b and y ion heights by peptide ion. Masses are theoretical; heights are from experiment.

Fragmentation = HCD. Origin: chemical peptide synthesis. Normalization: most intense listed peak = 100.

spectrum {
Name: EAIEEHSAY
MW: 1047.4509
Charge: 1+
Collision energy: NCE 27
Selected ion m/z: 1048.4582
'182.081': 2 <y1>
'201.087': 6 <b2>
'314.171': 7 <b3>
'340.150': 1 <y3>
'443.214': 9 <b4>
'477.209': 87 <y4>
'572.256': 20 <b5>
'606.252': 31 <y5>
'709.315': 97 <b6>
'735.294': 25 <y6>
'796.347': 100 <b7>
'848.378': 13 <y7>
'867.384': 79 <b8>
'919.416': 5 <y8>
}

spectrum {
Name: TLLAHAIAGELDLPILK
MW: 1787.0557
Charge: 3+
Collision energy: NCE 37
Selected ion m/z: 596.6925
'147.113': 11 <y1>
'187.144': 100 <y3(2+)>
'215.139': 22 <b2>
'235.670': 1 <y4(2+)>
'260.197': 32 <y2>
'268.663': 3 <b5(2+)>
'304.182': 8 <b6(2+)>
'328.223': 4 <b3>
'373.281': 4 <y3>
'399.260': 2 <b4>
'470.334': 71 <y4>
'536.319': 12 <b5>
'583.418': 25 <y5>
'607.356': 32 <b6>
'695.409': 2 <y13(2+)>
'698.445': 26 <y6>
'720.440': 12 <b7>
'791.477': 6 <b8>
'811.529': 9 <y7>
'848.499': 6 <b9>
'940.571': 1 <y8>
'977.541': 8 <b10>
'997.593': 5 <y9>
'1068.630': 5 <y10>
'1181.714': 2 <y11>
'1205.652': 2 <b12>
'1252.751': 2 <y12>
}

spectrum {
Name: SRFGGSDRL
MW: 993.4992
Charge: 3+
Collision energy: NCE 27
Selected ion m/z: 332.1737
'132.102': 6 <y1>
'244.140': 78 <b2>
'245.635': 19 <y4(2+)>
'274.145': 5 <y5(2+)>
'288.203': 48 <y2>
'391.209': 22 <b3>
'403.230': 100 <y3>
'432.210': 5 <b8(2+)>
'448.230': 36 <b4>
'454.241': 11 <y8(2+)>
'490.262': 90 <y4>
'505.252': 45 <b5>
'547.283': 45 <y5>
'604.305': 36 <y6>
}

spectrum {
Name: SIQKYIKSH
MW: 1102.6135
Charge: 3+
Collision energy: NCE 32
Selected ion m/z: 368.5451
'156.077': 100 <y1>
'201.123': 11 <b2>
'242.648': 2 <y4(2+)>
'243.109': 83 <y2>
'324.179': 6 <y5(2+)>
'329.182': 2 <b3>
'371.204': 60 <y3>
'388.227': 9 <y6(2+)>
'452.256': 4 <y7(2+)>
'484.288': 28 <y4>
'508.798': 2 <y8(2+)>
'620.340': 8 <b5>
'647.351': 44 <y5>
'775.446': 9 <y6>
}

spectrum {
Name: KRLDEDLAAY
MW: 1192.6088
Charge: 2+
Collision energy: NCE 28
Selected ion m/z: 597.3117
'182.081': 65 <y1>
'253.118': 63 <y2>
'285.203': 2 <b2>
'324.155': 5 <y3>
'379.196': 11 <b6(2+)>
'435.738': 21 <b7(2+)>
'437.239': 3 <y4>
'471.256': 82 <b8(2+)>
'506.775': 63 <b9(2+)>
'513.314': 7 <b4>
'642.357': 5 <b5>
'757.384': 27 <b6>
'870.468': 32 <b7>
'941.505': 100 <b8>
'1012.542': 43 <b9>
}

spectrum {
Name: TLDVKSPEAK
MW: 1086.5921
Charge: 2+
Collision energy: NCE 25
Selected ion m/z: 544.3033
'215.139': 60 <b2>
'218.150': 80 <y2>
'330.166': 60 <b3>
'437.237': 100 <y8(2+)>
'531.277': 40 <y5>
'659.372': 40 <y6>
'758.441': 40 <y7>
'870.457': 40 <b8>
'873.468': 80 <y8>
}

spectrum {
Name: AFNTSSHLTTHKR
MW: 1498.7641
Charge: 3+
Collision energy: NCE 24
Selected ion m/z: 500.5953
'175.119': 2 <y1>
'219.113': 16 <b2>
'333.156': 1 <b3>
'440.273': 1 <y3>
'446.759': 2 <y7(2+)>
'490.275': 3 <y8(2+)>
'533.791': 11 <y9(2+)>
'584.315': 23 <y10(2+)>
'641.337': 100 <y11(2+)>
'714.871': 8 <y12(2+)>
'755.452': 1 <y6>
}

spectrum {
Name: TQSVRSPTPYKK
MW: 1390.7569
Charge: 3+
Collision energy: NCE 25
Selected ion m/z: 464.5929
'147.113': 3 <y1>
'230.114': 20 <b2>
'268.166': 2 <y4(2+)>
'429.227': 2 <b8(2+)>
'488.782': 2 <y8(2+)>
'535.324': 9 <y4>
'538.317': 5 <y9(2+)>
'581.833': 100 <y10(2+)>
'645.862': 8 <y11(2+)>
'857.448': 1 <b8>
}

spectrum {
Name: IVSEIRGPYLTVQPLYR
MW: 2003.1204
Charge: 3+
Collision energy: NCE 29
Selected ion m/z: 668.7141
'175.119': 3 <y1>
'213.160': 17 <b2>
'274.663': 3 <y4(2+)>
'300.192': 1 <b3>
'338.182': 2 <y2>
'548.319': 27 <y4>
'615.348': 1 <b11(2+)>
'676.378': 16 <y5>
'698.420': 1 <b6>
'731.912': 2 <y12(2+)>
'775.446': 8 <y6>
'788.454': 10 <y13(2+)>
'852.975': 4 <y14(2+)>
'876.494': 8 <y7>
'896.491': 100 <y15(2+)>
'946.025': 14 <y16(2+)>
'989.578': 2 <y8>
'1015.557': 4 <b9>
'1128.641': 3 <b10>
'1229.689': 2 <b11>
'1328.757': 1 <b12>
}

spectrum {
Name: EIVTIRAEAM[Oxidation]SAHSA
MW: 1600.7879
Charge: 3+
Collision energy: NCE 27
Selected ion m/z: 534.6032
'177.087': 2 <y2>
'243.134': 12 <b2>
'310.129': 1 <y6(2+)>
'314.146': 5 <y3>
'345.647': 2 <y7(2+)>
'385.183': 1 <y4>
'472.215': 6 <y5>
'523.738': 23 <y10(2+)>
'580.280': 30 <y11(2+)>
'619.250': 3 <y6>
'630.804': 100 <y12(2+)>
'680.338': 70 <y13(2+)>
'690.288': 5 <y7>
'736.880': 2 <y14(2+)>
}

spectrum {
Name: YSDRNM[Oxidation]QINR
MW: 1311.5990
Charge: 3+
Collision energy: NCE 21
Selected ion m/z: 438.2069
'251.103': 8 <b2>
'289.162': 6 <y2>
'339.174': 1 <y5(2+)>
'392.158': 4 <b6(2+)>
'402.246': 10 <y3>
'456.187': 4 <b7(2+)>
'474.246': 3 <y7(2+)>
'530.305': 6 <y4>
'531.759': 44 <y8(2+)>
'575.275': 100 <y9(2+)>
'636.274': 2 <b5>
}

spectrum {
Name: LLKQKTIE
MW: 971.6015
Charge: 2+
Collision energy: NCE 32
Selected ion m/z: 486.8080
'148.060': 30 <y1>
'227.175': 20 <b2>
'261.145': 17 <y2>
'306.216': 1 <b5(2+)>
'355.270': 3 <b3>
'356.739': 13 <b6(2+)>
'362.192': 2 <y3>
'373.724': 50 <y6(2+)>
'413.281': 11 <b7(2+)>
'430.266': 41 <y7(2+)>
'483.329': 11 <b4>
'490.287': 26 <y4>
'611.424': 6 <b5>
'618.346': 33 <y5>
'712.472': 28 <b6>
'746.441': 100 <y6>
'825.556': 3 <b7>
'859.525': 19 <y7>
}

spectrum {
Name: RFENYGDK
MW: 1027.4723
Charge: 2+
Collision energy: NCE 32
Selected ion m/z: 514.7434
'147.113': 42 <y1>
'262.140': 27 <y2>
'304.177': 8 <b2>
'319.161': 24 <y3>
'433.219': 15 <b3>
'482.225': 12 <y4>
'547.262': 40 <b4>
'710.326': 17 <b5>
'767.347': 33 <b6>
'882.374': 100 <b7>
}

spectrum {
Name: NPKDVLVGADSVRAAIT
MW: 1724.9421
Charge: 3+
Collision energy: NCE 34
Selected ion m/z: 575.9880
'120.066': 86 <y1>
'212.103': 9 <b2>
'233.150': 17 <y2>
'334.192': 4 <b6(2+)>
'340.198': 12 <b3>
'383.727': 3 <b7(2+)>
'412.237': 5 <b8(2+)>
'447.756': 1 <b9(2+)>
'455.225': 27 <b4>
'505.269': 1 <b10(2+)>
'531.325': 18 <y5>
'554.293': 55 <b5>
'630.393': 18 <y6>
'667.377': 100 <b6>
'676.370': 10 <b13(2+)>
'711.889': 18 <b14(2+)>
'717.425': 46 <y7>
'747.407': 48 <b15(2+)>
'766.446': 24 <b7>
'803.949': 8 <b16(2+)>
'823.467': 18 <b8>
'832.452': 55 <y8>
'903.489': 15 <y9>
'960.511': 67 <y10>
'1009.531': 2 <b10>
'1059.579': 7 <y11>
'1493.807': 1 <b15>
}